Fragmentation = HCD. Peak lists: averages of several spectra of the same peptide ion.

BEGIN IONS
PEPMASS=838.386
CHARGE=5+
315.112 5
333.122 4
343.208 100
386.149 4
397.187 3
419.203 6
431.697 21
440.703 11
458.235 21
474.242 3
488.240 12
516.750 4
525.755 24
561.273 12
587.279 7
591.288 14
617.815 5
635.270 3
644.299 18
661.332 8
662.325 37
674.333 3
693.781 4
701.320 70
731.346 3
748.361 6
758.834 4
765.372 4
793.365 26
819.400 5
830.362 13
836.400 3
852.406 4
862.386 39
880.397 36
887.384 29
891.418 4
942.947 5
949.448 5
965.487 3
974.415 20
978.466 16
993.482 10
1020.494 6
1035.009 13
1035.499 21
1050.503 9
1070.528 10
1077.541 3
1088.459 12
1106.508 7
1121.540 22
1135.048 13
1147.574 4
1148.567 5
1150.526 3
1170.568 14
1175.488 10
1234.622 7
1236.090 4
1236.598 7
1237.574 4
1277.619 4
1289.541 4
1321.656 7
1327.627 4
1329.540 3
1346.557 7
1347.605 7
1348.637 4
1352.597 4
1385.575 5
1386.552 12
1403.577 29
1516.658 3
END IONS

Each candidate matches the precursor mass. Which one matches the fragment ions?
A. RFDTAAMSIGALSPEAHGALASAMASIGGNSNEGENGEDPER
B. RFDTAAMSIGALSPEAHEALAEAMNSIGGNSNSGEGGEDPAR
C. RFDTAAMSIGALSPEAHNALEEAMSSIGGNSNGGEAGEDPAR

Choice B (RFDTAAMSIGALSPEAHEALAEAMNSIGGNSNSGEGGEDPAR).

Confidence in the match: 99%
Peak assignments: 343.21 is y3, 701.32 is y7, 662.33 is b6, 880.40 is b8, 887.38 is y9, 1403.58 is y15, 793.37 is b7, 525.76 is b10²⁺, 1121.54 is b11, 458.24 is y4, 431.70 is b8-H2O²⁺, 1035.50 is b20²⁺ M+1, 974.42 is y10, 644.30 is y6, 978.47 is b19²⁺, 1170.57 is b23²⁺, 591.29 is b5, 1035.01 is b20²⁺, 1135.05 is b22²⁺, 830.36 is y8, 561.27 is b11²⁺, 1386.55 is y15-NH3, 1088.46 is y11, 488.24 is b9-H2O²⁺, 440.70 is b8²⁺, 1070.53 is b21²⁺, 993.48 is b9, 1175.49 is y12, 1050.50 is b10, 661.33 is b13²⁺, 1236.60 is b24²⁺ M+1, 1346.56 is y14, 1321.66 is b13, 587.28 is y5, 1234.62 is b12, 419.20 is b3, 942.95 is b18²⁺, 315.11 is internal MNS-H2O, 617.82 is b12²⁺, 693.78 is y15-NH3²⁺, 1289.54 is y13, 1327.63 is b26-H2O²⁺, 1236.09 is b24²⁺, 516.75 is b10-H2O²⁺, 891.42 is b26³⁺, 852.41 is a8, 333.12 is internal MNS, 758.83 is y16²⁺, 765.37 is b15-H2O²⁺, 1329.54 is y14-NH3, 635.27 is internal PEAHEA, 1516.66 is y16, 397.19 is b7²⁺, 965.49 is a9